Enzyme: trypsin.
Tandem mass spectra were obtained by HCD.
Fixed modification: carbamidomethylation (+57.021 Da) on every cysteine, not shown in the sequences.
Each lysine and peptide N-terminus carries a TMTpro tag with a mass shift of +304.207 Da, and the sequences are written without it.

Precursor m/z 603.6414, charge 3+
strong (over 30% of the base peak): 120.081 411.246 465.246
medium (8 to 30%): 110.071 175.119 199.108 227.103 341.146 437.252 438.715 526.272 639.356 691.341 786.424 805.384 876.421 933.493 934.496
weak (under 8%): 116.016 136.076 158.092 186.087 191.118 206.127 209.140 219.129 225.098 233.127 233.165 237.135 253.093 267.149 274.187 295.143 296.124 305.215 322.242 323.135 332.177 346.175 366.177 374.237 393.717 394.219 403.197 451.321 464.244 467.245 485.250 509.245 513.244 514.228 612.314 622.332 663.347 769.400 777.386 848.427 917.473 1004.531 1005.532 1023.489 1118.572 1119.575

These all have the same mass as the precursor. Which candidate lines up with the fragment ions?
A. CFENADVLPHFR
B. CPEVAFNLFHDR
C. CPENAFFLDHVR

Choose C, CPENAFFLDHVR. Matched b and y ions stand at 3 for A, 4 for B and 16 for C.

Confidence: 99%
Ions assigned: 110.071 = H immonium, 120.081 = F immonium, 158.092 = y1-17, 175.119 = y1, 186.087 = internal NA, 199.108 = internal PE-28, 206.127 = y3^2, 209.140 = internal HV-28, 225.098 = internal DH-28, 227.103 = internal PE, 237.135 = internal HV, 253.093 = internal DH, 267.149 = internal FF-28, 274.187 = y2, 295.143 = internal FF, 305.215 = cleaved tag, 323.135 = internal PEN-18, 341.146 = internal PEN, 366.177 = internal LDH, 393.717 = y6^2, 394.219 = y3-17, 411.246 = y3, 437.252 = a1, 465.246 = b1, 509.245 = y4-17, 513.244 = internal FLDH, 526.272 = y4, 622.332 = y5-17, 639.356 = y5, 663.347 = a3, 691.341 = b3, 769.400 = y6-17, 777.386 = a4, 786.424 = y6, 805.384 = b4, 848.427 = a5, 876.421 = b5, 933.493 = y7, 1004.531 = y8, 1023.489 = b6, 1118.572 = y9